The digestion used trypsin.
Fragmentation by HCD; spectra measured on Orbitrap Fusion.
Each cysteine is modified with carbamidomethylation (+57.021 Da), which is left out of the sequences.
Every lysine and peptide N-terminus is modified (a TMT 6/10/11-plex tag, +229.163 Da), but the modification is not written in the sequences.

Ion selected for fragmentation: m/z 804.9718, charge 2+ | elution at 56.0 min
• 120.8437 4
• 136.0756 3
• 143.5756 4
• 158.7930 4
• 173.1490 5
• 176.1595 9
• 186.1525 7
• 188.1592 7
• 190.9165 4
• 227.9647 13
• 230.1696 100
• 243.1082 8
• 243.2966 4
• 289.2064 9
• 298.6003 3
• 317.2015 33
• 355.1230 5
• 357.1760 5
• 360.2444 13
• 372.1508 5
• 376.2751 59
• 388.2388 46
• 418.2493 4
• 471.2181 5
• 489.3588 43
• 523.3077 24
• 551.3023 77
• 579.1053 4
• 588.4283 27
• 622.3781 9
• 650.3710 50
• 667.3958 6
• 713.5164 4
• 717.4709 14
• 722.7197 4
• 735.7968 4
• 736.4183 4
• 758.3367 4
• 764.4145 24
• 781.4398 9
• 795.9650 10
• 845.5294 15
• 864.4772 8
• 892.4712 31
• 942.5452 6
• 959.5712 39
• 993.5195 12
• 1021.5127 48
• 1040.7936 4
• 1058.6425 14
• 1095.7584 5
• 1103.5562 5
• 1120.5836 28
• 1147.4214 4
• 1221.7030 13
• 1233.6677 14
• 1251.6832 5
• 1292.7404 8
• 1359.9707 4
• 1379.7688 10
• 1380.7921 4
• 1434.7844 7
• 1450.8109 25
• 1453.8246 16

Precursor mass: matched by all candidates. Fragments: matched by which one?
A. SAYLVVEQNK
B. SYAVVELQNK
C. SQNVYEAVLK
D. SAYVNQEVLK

D. Matched b and y ion counts: 8 for A, 8 for B, 8 for C and 18 for D.

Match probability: 99%
What each peak is: 136.0756 -> Imm-Y | 230.1696 -> cleaved tag | 243.1082 -> internal-NQ | 289.2064 -> a1 | 317.2015 -> b1 | 357.1760 -> internal-QEV | 360.2444 -> a2 | 372.1508 -> internal-NQE | 376.2751 -> y1 | 388.2388 -> b2 | 471.2181 -> internal-VNQE | 489.3588 -> y2 | 523.3077 -> a3 | 551.3023 -> b3 | 588.4283 -> y3 | 622.3781 -> a4 | 650.3710 -> b4 | 717.4709 -> y4 | 736.4183 -> a5 | 764.4145 -> b5 | 795.9650 -> prec-18^2 | 845.5294 -> y5 | 864.4772 -> a6 | 892.4712 -> b6 | 942.5452 -> y6-17 | 959.5712 -> y6 | 993.5195 -> a7 | 1021.5127 -> b7 | 1058.6425 -> y7 | 1103.5562 -> b8-17 | 1120.5836 -> b8 | 1221.7030 -> y8 | 1233.6677 -> b9 | 1292.7404 -> y9